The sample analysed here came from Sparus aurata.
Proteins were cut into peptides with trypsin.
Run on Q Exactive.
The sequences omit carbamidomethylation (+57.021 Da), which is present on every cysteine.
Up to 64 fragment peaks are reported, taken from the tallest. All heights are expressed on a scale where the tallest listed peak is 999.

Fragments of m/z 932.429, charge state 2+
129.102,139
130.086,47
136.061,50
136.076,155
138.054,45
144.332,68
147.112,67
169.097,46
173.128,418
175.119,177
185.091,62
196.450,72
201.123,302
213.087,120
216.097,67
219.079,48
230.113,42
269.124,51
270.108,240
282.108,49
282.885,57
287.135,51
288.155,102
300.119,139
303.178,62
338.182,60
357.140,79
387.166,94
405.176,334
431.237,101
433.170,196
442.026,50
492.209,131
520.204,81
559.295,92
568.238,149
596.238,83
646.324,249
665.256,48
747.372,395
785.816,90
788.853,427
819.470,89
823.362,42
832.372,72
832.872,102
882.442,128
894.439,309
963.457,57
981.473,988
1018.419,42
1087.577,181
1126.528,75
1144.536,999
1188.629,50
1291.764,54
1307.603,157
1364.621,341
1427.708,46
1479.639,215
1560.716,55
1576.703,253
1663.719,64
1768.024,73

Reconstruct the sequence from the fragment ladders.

The 2+ precursor ion, m/z 932.429, has neutral mass 1862.843 Da.

Beginning at water plus a proton (19.018), read the y ions from the C-terminus:
y1 175.119: +156.101 = R
y2 303.178: +128.059 = Q
y3 431.237: +128.059 = Q
y4 559.295: +128.058 = Q
y5 646.324: +87.029 = S
y6 747.372: +101.048 = T
y7 894.439: +147.067 = F
y8 981.473: +87.034 = S
y9 1144.536: +163.063 = Y
y10 1307.603: +163.067 = Y
y11 1364.621: +57.018 = G
y12 1479.639: +115.018 = D
y13 1576.703: +97.064 = P
y14 1663.719: +87.016 = S
From the final y ion to the full peptide (MH+): 200.13 = possibly L/I + S, or T + V

b series | from N-terminus | start H+ (1.007):
b2 201.123: +200.116 = possibly L/I + S, or T + V
b3 288.155: +87.032 = S

That gives <gap 200.116>SPDGYYSFTSQQQR; these steps do not settle the rest.

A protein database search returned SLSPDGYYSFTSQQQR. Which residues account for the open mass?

200.116 = SL (calculated 200.116)
Whole peptide: calculated 1862.844 Da, measured 1862.843.

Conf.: very strong, 99%
Identified fragments: 136.076 Y immonium | 173.128 a2 | 175.119 y1 | 185.091 SP internal | 201.123 b2 | 213.087 PD internal | 216.097 SQ internal | 270.108 PDG internal | 282.108 SPD-H2O internal | 288.155 b3 | 300.119 SPD internal | 303.178 y2 | 357.140 SPDG internal | 431.237 y3 | 433.170 PDGY internal | 559.295 y4 | 596.238 PDGYY internal | 646.324 y5 | 747.372 y6 | 788.853 y13++ | 823.362 y14-H2O++ | 832.372 y14++ | 832.872 y14++ isotope | 894.439 y7 | 963.457 y8-H2O | 981.473 y8 | 1126.528 y9-H2O | 1144.536 y9 | 1307.603 y10 | 1364.621 y11 | 1479.639 y12 | 1576.703 y13 | 1663.719 y14